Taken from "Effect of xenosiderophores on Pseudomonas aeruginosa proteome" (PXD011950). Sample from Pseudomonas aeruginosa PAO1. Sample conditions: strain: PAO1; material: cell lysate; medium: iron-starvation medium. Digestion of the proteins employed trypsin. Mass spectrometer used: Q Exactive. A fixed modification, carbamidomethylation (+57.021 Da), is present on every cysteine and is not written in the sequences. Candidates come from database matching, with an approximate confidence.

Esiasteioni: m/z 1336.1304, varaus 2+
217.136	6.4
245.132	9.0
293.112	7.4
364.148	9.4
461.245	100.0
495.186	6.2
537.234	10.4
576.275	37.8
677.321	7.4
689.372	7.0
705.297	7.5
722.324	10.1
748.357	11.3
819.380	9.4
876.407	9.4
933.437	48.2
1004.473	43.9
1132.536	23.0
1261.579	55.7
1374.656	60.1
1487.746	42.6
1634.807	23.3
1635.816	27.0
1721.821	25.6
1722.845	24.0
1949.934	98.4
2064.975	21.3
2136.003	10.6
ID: LMYEANPMSFIIEQAGGAATN(+0.98)GTQR (prob. 0.99)
Modifications: deamidation on N21; Elemental formula: C114H179N31O39S2; Explained intensity: 92%; Backbone bonds with an ion: 17 of 24; Species: Pseudomonas aeruginosa; Measured neutral mass: 2670.246 Da; Order taken from the database: L1-M2, Y3-E4, A5-N6, G17-A18, G22-R25
Fragment assignments:
217.136	6.4 a2
245.132	9.0 b2
293.112	7.4 int(YE)
364.148	9.4 int(YEA)
461.245	100.0 y4
495.186	6.2 none
537.234	10.4 b4
576.275	37.8 y5
677.321	7.4 y6
689.372	7.0 int(PMSFII)
705.297	7.5 b6-NH3
722.324	10.1 b6
748.357	11.3 y7
819.380	9.4 b7
876.407	9.4 y9
933.437	48.2 y10
1004.473	43.9 y11
1132.536	23.0 y12
1261.579	55.7 y13
1374.656	60.1 y14
1487.746	42.6 y15
1634.807	23.3 y16
1635.816	27.0 y16 M+1
1721.821	25.6 y17
1722.845	24.0 none
1949.934	98.4 y19
2064.975	21.3 none
2136.003	10.6 none